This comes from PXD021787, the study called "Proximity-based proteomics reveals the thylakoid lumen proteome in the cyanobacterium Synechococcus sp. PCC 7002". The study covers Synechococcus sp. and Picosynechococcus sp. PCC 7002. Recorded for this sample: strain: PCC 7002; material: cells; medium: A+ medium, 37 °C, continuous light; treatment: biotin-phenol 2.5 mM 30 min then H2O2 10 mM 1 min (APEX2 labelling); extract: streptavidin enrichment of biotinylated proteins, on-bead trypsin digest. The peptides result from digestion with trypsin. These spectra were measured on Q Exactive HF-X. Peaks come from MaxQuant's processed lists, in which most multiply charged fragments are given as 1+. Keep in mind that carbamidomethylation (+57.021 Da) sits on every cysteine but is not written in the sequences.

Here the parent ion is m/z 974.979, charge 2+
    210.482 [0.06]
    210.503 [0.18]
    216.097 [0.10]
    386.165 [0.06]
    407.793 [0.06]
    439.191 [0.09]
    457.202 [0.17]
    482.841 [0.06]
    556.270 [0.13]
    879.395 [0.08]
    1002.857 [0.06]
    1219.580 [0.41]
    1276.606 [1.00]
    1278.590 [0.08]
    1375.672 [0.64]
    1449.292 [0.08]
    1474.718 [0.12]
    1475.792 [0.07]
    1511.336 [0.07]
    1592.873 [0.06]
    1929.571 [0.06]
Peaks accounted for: 879.395 y7 | 1219.580 y11 | 1276.606 y12 +G | 1375.672 y13 +V | 1474.718 y14 +V | 216.097 b2 +NT | 386.165 b4-H2O | 457.202 b5-H2O | 556.270 b6-H2O
Match: NTTSAVVGPSGVNEGWAFR, probability 90%
Mods: none; Share of listed intensity explained: 75%; Bond coverage: 6 of 18; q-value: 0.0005; Protein: Phycobilisome 32.3 kDa linker polypeptide, phycocyanin-associated, rod (cpcC, Q05237); Observed mass: 1947.943 Da